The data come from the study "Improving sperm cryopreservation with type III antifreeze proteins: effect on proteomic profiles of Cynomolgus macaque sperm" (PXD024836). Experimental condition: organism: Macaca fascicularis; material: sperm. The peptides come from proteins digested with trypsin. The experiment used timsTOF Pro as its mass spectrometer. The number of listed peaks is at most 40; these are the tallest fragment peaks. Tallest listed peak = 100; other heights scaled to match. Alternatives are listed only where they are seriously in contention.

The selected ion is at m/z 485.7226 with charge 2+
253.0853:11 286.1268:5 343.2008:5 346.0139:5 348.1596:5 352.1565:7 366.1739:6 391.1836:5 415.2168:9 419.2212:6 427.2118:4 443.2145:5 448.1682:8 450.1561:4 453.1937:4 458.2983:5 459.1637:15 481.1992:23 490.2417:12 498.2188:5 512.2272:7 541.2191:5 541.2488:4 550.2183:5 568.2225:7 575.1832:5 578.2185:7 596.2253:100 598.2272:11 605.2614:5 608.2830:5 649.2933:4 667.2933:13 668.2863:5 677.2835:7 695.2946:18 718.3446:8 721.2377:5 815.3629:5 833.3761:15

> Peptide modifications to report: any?
No modifications to list.

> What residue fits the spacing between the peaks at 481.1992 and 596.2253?
The two peaks differ by 115.0261; this matches aspartate (D), residue mass 115.0269.

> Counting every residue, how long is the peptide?
The peptide is 8 residues long.

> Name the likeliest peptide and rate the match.
HDIDDVEK
ID confidence: 0.98
Lower-ranked matches: none

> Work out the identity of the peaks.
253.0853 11 n/a
286.1268 5 n/a
343.2008 5 n/a
346.0139 5 n/a
348.1596 5 b3-H2O
352.1565 7 n/a
366.1739 6 b3
391.1836 5 n/a
415.2168 9 n/a
419.2212 6 n/a
427.2118 4 n/a
443.2145 5 n/a
448.1682 8 n/a
450.1561 4 n/a
453.1937 4 n/a
458.2983 5 n/a
459.1637 15 n/a
481.1992 23 b4
490.2417 12 y4
498.2188 5 n/a
512.2272 7 n/a
541.2191 5 n/a
541.2488 4 n/a
550.2183 5 n/a
568.2225 7 n/a
575.1832 5 n/a
578.2185 7 b5-H2O
596.2253 100 b5
598.2272 11 n/a
605.2614 5 y5
608.2830 5 n/a
649.2933 4 n/a
667.2933 13 a6
668.2863 5 n/a
677.2835 7 b6-H2O
695.2946 18 b6
718.3446 8 y6
721.2377 5 n/a
815.3629 5 y7-H2O
833.3761 15 y7

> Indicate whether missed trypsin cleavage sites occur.
None.

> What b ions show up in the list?
b3, b4, b5 and b6.

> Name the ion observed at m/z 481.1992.
The ion at m/z 481.1992 is b4, corresponding to the first 4 residues (HDID), charge 1+.